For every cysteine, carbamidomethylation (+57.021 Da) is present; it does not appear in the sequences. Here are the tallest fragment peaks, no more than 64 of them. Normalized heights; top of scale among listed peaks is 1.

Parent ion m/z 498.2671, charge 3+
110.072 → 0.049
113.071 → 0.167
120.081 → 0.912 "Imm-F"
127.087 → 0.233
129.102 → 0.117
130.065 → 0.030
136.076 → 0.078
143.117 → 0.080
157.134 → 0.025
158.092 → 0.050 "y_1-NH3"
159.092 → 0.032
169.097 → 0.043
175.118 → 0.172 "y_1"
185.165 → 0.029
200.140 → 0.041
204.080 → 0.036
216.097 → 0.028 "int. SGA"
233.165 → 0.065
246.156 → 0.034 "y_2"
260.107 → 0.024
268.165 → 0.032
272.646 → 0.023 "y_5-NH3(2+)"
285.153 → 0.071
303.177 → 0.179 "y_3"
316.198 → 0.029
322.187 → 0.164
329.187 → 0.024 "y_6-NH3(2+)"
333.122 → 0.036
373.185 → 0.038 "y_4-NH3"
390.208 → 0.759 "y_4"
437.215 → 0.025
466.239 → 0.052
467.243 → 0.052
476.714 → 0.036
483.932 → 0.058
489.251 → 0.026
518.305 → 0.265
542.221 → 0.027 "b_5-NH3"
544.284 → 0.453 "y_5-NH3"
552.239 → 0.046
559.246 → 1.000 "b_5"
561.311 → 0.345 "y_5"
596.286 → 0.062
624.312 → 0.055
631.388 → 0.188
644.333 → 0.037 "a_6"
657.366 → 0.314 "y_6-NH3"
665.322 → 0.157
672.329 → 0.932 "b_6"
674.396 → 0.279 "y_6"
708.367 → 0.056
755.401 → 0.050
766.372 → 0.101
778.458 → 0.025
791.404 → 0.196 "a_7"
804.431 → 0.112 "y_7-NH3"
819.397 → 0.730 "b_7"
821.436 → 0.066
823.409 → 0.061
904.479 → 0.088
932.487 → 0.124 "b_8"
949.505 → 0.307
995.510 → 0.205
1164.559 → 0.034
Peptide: REGTDLFLK(carb)SGAR 90%
Molecular formula: C63H105N21O21; Precursor error: +0.1 ppm; Explained intensity: 67%; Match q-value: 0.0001; Species: Pseudomonas aeruginosa; Precursor neutral mass: 1491.779 Da; Stretches of unproven order: R1-D5

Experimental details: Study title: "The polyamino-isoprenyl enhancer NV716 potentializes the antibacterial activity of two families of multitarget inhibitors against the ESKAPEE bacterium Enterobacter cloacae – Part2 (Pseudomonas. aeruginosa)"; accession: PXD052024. The sample derives from Pseudomonas aeruginosa BWHPSA046. Lysate (1 mg/mL) incubated with CyC32yne 200 µM or DMSO overnight; click reaction with desthiobiotin-PEG3-azide; acetone precipitation; streptavidin enrichment; in-gel trypsin digestion; nanoLC-MS/MS on Q Exactive Plus (HCD). The sample: strain: PAO1; material: total cell lysate; extract: streptavidin enrichment of desthiobiotin-clicked proteins. enzyme=trypsin. The peptides were measured on Q Exactive Plus. Note that fragments of known charge are reported as if singly charged.